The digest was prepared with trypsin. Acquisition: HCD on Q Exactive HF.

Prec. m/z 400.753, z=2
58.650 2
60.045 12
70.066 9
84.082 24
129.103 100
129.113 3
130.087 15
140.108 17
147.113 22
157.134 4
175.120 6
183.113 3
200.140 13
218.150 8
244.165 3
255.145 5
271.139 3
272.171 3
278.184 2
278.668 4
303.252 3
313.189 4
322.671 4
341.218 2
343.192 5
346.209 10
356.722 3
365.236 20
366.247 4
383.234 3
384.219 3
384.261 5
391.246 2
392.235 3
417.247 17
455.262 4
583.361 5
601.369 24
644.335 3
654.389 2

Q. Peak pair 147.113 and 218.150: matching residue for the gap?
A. The spacing of 71.037 matches alanine (A), whose residue mass is 71.037.

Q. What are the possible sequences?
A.
1. AKK[Propionyl]AGAAK	90%

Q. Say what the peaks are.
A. y1-H2O at 129.103 | y6 at 601.369 | imm(K-NH3) at 84.082 | y1 at 147.113 | y7++ at 365.236 | y5 at 417.247 | y1-NH3 at 130.087 | b2 at 200.140 | y4 at 346.209 | y2 at 218.150 | b3 at 384.261 | b6 at 583.361 | internal K[Propionyl]AG at 313.189 | b2-NH3 at 183.113 | y7-NH3++ at 356.722 | internal AGAA at 271.139 | b7 at 654.389

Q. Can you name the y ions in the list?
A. y1, y2, y4, y5, y6 and y7.